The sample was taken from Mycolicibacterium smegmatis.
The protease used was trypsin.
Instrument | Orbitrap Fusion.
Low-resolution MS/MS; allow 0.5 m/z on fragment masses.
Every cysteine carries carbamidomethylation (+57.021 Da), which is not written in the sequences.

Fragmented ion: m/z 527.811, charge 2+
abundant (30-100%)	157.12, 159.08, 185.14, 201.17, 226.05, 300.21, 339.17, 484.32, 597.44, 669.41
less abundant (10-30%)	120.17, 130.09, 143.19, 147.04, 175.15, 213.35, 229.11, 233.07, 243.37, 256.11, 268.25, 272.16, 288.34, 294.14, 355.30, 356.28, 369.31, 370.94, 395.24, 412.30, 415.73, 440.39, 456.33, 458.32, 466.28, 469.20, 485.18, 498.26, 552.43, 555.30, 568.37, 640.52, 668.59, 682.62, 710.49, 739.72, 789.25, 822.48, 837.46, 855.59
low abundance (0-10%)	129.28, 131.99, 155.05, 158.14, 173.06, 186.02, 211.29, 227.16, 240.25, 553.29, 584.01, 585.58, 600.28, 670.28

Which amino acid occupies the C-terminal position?
T (threonine).

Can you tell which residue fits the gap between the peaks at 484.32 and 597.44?
That is a gap of 113.12, so it matches leucine or isoleucine (L/I) (residue mass 113.08).

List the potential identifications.
LAAEVIPQLT - firm

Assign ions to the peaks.
y1 (120.17) | a2 (157.12) | b2 (185.14) | y2 (233.07) | b3 (256.11) | y4 (458.32) | b5-H2O (466.28) | b5 (484.32) | b5 isotope (485.18) | b6 (597.44) | b8 (822.48)

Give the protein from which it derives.
Luciferase-like domain-containing protein (MSMEG_1475, A0QSG9), residues 317 to 326; the same sequence is also encoded elsewhere (other genes: 1).

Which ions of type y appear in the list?
y1, y2 and y4.